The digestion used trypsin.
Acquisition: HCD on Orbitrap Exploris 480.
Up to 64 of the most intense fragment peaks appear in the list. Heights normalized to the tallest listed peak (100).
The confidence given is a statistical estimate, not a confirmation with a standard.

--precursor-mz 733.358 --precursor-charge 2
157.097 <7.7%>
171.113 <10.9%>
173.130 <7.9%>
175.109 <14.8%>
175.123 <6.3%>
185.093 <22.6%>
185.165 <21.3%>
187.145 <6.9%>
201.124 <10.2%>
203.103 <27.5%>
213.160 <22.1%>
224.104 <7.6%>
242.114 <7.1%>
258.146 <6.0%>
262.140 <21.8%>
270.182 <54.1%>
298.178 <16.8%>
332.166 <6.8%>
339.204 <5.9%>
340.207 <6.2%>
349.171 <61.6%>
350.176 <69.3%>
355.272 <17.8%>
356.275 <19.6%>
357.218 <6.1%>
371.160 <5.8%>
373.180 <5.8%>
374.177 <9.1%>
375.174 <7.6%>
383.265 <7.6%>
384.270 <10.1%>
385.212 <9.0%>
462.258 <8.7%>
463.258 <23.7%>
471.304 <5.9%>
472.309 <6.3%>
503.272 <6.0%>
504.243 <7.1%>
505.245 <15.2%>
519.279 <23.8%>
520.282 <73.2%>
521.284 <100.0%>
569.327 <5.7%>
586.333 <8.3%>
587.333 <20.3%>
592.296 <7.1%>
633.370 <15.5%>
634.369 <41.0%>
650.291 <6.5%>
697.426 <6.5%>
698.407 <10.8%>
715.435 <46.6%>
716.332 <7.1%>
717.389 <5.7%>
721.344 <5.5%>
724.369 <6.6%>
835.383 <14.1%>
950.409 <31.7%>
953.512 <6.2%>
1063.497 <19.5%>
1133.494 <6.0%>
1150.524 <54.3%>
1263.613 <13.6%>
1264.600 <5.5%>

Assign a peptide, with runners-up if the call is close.
TTISLDNEENTTK
Reliability: almost certain

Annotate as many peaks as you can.
463.258 y4, 592.296 y5, 721.344 y6, 835.383 y7, 950.409 y8, 1063.497 y9, 1150.524 y10, 1263.613 y11, 203.103 b2, 1133.494 y10-NH3, 185.093 b2-H2O, 298.178 b3-H2O, 385.212 b4-H2O, 175.109 a2

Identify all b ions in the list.
b2.

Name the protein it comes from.
Mitochondrial import receptor subunit TOM70 (A0A8R2AK54), residues 50 to 62.